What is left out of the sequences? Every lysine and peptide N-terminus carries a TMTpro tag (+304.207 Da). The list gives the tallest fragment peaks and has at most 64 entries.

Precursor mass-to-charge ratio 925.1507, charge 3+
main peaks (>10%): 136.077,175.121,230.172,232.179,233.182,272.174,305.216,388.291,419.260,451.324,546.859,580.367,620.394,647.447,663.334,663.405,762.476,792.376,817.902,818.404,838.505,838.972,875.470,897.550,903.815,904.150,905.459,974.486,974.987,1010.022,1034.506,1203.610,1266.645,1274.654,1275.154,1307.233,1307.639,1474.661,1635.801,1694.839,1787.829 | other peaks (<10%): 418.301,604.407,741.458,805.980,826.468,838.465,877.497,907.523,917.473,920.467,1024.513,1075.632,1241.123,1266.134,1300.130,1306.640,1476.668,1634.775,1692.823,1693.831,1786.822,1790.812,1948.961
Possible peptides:
* NEDELELRESDVVDVM(+15.99)EK	0.99
PTMs: oxidation on M16
Calculated mass: 2772.3985 Da
Precursor error: +11.5 ppm
Protein match: Sorbin and SH3 domain-containing protein 2 (Sorbs2, Q3UTJ2)
Measured neutral mass: 2772.430 Da
Order not fixed by the main ion series: E2-D3, L7-D11, V12-D14, V15-M16
Annotation: cleaved tag (305.216), b1 (419.260), y1 (451.324), y2 (580.367), b3 (663.334), y3-CH4SO (663.405), y4-CH4SO (762.476), b4 (792.376), b11++ (817.902), b11++ isotope (818.404), y4 (826.468), y5-CH4SO (877.497), p-CH4SO+++ (903.815), b5 (905.459), b14++ (974.486), b14++ isotope (974.987), b6 (1034.506)

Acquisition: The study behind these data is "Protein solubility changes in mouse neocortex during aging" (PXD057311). Sample from Mus musculus. Sample conditions: run type: fraction series; material: neocortex; fraction: basic pH fraction 20. The peptides come from proteins digested with trypsin. Instrument used: Orbitrap Exploris 480. Fragmentation used: HCD.